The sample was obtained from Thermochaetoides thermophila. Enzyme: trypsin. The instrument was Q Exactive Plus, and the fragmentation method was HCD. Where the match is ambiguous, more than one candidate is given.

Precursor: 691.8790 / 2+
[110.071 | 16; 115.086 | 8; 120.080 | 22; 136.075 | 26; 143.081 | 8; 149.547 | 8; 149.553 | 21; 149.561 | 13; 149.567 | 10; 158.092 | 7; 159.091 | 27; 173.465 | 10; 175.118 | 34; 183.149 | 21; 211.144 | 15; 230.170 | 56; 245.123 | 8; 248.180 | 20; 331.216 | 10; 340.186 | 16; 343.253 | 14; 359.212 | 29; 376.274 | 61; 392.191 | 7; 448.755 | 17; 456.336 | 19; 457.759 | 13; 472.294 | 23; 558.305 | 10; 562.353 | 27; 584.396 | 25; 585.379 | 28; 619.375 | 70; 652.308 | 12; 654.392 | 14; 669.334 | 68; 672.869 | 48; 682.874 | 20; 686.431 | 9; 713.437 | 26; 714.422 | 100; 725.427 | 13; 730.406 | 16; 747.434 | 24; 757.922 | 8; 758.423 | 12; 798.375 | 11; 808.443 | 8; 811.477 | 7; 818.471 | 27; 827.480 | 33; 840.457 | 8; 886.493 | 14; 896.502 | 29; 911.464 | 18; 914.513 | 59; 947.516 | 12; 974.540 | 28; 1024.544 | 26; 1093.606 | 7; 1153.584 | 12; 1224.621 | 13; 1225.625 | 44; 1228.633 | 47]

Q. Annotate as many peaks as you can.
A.
ion	m/z
y1 +R	175.118
y5	669.334
y6 +E	798.375
y7 +L	911.464
y8 +L	1024.544
b1 +(tmt)-E	359.212
b2 +L	472.294
b3 +L	585.379
b4 +E	714.422
b5 +P	811.477
b6 +Y	974.540
y1-NH3	158.092
y2-NH3	245.123
y3-NH3	392.191
y5-NH3	652.308
a1	331.216
a4	686.431
p-H2O(2+)	682.874
internal LEP	340.186
imm F	120.080
imm Y	136.075
whole tag	230.170

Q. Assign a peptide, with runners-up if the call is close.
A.
1. (tmt)-ELLEPYFSR	99%
Probably co-isolated: (tmt)-ILQENSPLEAQGWK(tmt)/3 at m/z 691.06, with y1 376.274, b2 456.336, y2 562.353, b3 584.396, y3 619.375, b4 713.437, y4 747.434, y5 818.471, b5 827.480, b6 914.513, y6 947.516